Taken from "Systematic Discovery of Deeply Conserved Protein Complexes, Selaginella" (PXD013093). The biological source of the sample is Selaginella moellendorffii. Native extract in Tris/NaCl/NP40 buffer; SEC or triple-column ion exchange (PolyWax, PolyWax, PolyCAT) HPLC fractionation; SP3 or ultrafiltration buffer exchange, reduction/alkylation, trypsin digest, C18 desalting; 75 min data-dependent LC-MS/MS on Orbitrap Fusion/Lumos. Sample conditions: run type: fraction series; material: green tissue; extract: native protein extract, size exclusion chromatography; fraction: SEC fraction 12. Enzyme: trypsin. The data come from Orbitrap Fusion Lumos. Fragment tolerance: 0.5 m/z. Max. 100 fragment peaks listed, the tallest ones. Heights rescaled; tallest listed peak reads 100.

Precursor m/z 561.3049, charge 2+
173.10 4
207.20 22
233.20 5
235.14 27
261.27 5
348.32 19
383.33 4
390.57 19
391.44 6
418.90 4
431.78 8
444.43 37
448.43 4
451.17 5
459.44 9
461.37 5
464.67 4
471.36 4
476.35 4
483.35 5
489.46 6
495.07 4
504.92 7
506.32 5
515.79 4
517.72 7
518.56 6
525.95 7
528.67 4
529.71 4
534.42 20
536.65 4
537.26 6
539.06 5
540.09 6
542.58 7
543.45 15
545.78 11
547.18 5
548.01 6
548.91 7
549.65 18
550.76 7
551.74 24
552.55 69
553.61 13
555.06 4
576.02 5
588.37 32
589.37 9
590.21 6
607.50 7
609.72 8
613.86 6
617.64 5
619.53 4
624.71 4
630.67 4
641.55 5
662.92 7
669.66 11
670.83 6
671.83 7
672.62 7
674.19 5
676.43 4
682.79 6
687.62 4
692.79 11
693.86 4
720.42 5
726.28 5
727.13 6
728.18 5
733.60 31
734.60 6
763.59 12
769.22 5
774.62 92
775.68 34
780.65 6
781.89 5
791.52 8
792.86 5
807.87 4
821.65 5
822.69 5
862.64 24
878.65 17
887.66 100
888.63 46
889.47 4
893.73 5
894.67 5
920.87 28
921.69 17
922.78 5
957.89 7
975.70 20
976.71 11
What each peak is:
y4: 459.44
y5: 588.37
y6: 774.62
y7: 887.66
y7^2: 444.43
b2: 235.14
b3: 348.32
b4: 534.42
b6: 791.52
b7: 862.64
b8: 975.70
a2: 207.20
precursor-H2O^2: 552.55
y5 M+1: 589.37
y6 M+1: 775.68
y7 M+1: 888.63
b8 M+1: 976.71
Top hit: SFLWEQALK
Assignment confidence: 99%
Modifications: none | Cleavages seen: 7 of 8 | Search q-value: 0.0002 | Taxon: Selaginella moellendorffii | Neutral mass: 1120.595 Da